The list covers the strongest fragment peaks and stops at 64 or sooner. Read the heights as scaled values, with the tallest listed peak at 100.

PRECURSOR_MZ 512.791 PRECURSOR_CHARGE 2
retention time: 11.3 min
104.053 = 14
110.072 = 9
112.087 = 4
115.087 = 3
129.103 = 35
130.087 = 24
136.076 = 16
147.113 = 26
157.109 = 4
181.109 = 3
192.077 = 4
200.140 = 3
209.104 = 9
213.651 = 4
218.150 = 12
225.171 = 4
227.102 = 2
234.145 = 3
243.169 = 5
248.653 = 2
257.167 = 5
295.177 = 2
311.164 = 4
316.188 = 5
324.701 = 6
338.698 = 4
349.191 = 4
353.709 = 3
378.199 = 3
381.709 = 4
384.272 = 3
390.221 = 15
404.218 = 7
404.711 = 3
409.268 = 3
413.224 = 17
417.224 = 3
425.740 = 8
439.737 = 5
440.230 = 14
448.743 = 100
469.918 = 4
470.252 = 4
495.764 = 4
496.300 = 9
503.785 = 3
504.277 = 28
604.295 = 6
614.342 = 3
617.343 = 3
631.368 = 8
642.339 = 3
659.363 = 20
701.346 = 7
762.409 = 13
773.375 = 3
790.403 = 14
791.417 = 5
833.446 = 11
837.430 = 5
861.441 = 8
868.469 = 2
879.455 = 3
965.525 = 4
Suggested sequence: RIRSYMAK
How sure: almost certain, 99%
Modifications: none | Chemical formula: C44H77N15O11S | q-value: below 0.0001 | Residues the ladder does not order: R3-S4
Annotation:
104.053 = 14 [immonium M]
110.072 = 9 [none]
112.087 = 4 [immonium R-NH3]
115.087 = 3 [none]
129.103 = 35 [y1-H2O]
130.087 = 24 [y1-NH3]
136.076 = 16 [immonium Y]
147.113 = 26 [y1]
157.109 = 4 [none]
181.109 = 3 [none]
192.077 = 4 [none]
200.140 = 3 [y2-H2O]
209.104 = 9 [none]
213.651 = 4 [none]
218.150 = 12 [y2]
225.171 = 4 [none]
227.102 = 2 [none]
234.145 = 3 [none]
243.169 = 5 [none]
248.653 = 2 [b4-NH3^2]
257.167 = 5 [b4^2]
295.177 = 2 [none]
311.164 = 4 [none]
316.188 = 5 [none]
324.701 = 6 [none]
338.698 = 4 [b5^2]
349.191 = 4 [y3]
353.709 = 3 [none]
378.199 = 3 [y6^2]
381.709 = 4 [none]
384.272 = 3 [none]
390.221 = 15 [none]
404.218 = 7 [b6^2]
404.711 = 3 [none]
409.268 = 3 [b3-NH3]
413.224 = 17 [none]
417.224 = 3 [none]
425.740 = 8 [none]
439.737 = 5 [b7^2]
440.230 = 14 [none]
448.743 = 100 [none]
469.918 = 4 [none]
470.252 = 4 [none]
495.764 = 4 [none]
496.300 = 9 [b4-NH3]
503.785 = 3 [p-H2O^2]
504.277 = 28 [p-NH3^2]
604.295 = 6 [none]
614.342 = 3 [none]
617.343 = 3 [none]
631.368 = 8 [none]
642.339 = 3 [none]
659.363 = 20 [b5-NH3]
701.346 = 7 [none]
762.409 = 13 [none]
773.375 = 3 [none]
790.403 = 14 [b6-NH3]
791.417 = 5 [none]
833.446 = 11 [none]
837.430 = 5 [none]
861.441 = 8 [b7-NH3]
868.469 = 2 [y7]
879.455 = 3 [none]
965.525 = 4 [none]

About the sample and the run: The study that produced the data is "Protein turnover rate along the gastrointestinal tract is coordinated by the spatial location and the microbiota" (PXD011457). Species of origin: Mus musculus. Recorded for this sample: fraction: SAX fraction pH 11. Digestion of the proteins employed trypsin. Acquired with HCD fragmentation.